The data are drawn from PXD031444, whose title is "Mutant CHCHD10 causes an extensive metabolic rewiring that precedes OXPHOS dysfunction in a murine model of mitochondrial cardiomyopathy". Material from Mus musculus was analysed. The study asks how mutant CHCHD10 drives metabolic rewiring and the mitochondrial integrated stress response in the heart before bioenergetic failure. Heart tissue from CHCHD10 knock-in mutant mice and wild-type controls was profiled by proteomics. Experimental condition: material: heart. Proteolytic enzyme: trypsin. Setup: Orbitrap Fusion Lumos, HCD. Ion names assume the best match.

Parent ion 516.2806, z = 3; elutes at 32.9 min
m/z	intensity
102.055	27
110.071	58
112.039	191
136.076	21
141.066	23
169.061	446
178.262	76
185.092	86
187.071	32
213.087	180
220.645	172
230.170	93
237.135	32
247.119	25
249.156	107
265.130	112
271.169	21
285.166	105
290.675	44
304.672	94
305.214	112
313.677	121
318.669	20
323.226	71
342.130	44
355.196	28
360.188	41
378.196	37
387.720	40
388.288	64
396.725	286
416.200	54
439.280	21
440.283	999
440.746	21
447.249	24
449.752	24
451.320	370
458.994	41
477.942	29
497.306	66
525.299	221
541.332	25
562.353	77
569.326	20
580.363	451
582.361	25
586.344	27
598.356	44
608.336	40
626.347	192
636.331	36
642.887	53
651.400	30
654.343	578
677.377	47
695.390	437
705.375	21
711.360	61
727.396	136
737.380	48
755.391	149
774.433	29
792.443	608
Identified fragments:
- 102.055: Imm-E
- 305.214: intact tag
- 342.130: internal-EDP
- 387.720: y4-H2O++
- 396.725: y4++
- 447.249: y5++
- 451.320: y1
- 525.299: a2
- 626.347: a3
- 636.331: b3-H2O
- 654.343: b3
- 727.396: a4
- 737.380: b4-H2O
- 755.391: b4
- 774.433: y4-H2O
- 792.443: y4
Potential peptides:
1. (+304.21)-M(+15.99)TTTEDPK(+304.21) (confidence 65%)